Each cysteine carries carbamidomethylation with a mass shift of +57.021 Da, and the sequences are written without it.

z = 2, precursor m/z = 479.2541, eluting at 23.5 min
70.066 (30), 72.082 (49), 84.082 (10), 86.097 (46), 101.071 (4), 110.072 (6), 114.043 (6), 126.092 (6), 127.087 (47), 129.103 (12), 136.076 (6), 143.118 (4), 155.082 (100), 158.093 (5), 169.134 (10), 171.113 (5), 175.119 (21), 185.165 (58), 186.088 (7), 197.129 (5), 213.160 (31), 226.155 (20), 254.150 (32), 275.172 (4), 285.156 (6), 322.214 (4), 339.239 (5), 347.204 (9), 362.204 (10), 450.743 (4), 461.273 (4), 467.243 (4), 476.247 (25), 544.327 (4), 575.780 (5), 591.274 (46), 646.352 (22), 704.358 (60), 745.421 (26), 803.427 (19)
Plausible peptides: {"GPVLDEATR": 0.99}
Modifications: none
Formula: C40H68N12O15
Matched intensity: 68%
Backbone bonds with an ion: 7 of 8
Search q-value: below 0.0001
Source protein: alanine transaminase (FRAAL0078, Q0RUH9)
Species: Frankia alni
Residues the ladder does not order: A7-T8
Peaks accounted for:
155.082  b2
704.358  y6
72.082  imm(V)
127.087  a2
591.274  y5
86.097  imm(L/I)
254.150  b3
70.066  imm(P)
476.247  y4
175.119  y1
226.155  a3
803.427  y7
169.134  internal PV-CO
347.204  y3
197.129  internal PV
158.093  y1-NH3
450.743  y8++
Likely interfering peptide: VLVGQVSGAK [z=2] - b2 213.160, y3 275.172, y4 362.204, y5 461.273, y7 646.352, y8 745.421

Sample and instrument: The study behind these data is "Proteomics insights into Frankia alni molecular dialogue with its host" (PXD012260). Organism: Frankia alni ACN14a. Cleavage enzyme: trypsin. Run on Q Exactive.